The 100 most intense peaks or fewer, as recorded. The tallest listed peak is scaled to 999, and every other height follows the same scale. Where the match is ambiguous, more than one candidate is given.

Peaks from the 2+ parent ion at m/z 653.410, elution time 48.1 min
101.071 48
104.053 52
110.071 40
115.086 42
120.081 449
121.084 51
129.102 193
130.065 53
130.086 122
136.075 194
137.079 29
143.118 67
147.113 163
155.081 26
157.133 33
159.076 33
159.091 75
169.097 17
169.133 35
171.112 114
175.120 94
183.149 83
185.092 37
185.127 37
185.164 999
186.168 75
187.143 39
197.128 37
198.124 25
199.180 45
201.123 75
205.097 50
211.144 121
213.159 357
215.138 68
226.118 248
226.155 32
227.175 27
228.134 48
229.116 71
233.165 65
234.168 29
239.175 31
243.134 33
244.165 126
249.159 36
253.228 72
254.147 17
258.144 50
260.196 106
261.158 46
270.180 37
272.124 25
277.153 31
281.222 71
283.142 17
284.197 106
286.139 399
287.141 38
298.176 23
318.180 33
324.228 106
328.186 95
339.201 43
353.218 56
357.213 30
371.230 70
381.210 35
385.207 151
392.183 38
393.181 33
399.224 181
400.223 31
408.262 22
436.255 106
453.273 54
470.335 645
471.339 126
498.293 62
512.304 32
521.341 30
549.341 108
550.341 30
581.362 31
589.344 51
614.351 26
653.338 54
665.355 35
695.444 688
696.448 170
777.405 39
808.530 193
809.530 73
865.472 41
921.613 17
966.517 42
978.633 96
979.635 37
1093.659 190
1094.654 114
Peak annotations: {"147.113": "y1", "260.196": "y2", "470.335": "y4", "695.444": "y6", "808.530": "y7", "921.613": "y8", "978.633": "y9", "1093.659": "y10", "213.159": "b2", "328.186": "b3", "385.207": "b4", "498.293": "b5", "129.102": "y1-H2O", "130.086": "y1-NH3", "581.362": "y5-NH3", "185.164": "a2", "357.213": "a4", "143.118": "internal GL-CO", "171.112": "internal GL", "183.149": "internal LP-CO", "198.124": "internal PQ-CO", "199.180": "internal LL-CO", "201.123": "internal LD-CO", "211.144": "internal LP", "226.118": "internal PQ", "227.175": "internal LL", "229.116": "internal LD", "284.197": "internal GLL", "286.139": "internal LDG", "324.228": "internal LLP", "339.201": "internal LPQ", "399.224": "internal LDGL", "436.255": "internal LPQP", "549.341": "internal PQPLL", "101.071": "imm(Q)", "186.168": "a2+i", "287.141": "internal LDG+i", "400.223": "internal LDGL+i", "471.339": "y4+i", "550.341": "internal PQPLL+i", "696.448": "y6+i", "809.530": "y7+i", "979.635": "y9+i", "1094.654": "y10+i"}
ID: VLDGLLPQPLLK
Posterior probability: 99%
Competing matches: none found
PTMs: none; Formula: C62H108N14O16; Calculated mass: 1304.8068 Da; Bonds covered: 8 of 11; Order taken from the database: V1-L2, P7-Q8, P9-L10

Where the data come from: Material from Prorocentrum donghaiense was analysed. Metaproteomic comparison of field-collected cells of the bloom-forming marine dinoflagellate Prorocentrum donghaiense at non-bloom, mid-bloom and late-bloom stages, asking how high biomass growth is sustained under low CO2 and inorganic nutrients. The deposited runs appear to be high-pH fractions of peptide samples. Digestion enzyme: trypsin. Mass spectrometer Q Exactive HF, fragmentation HCD.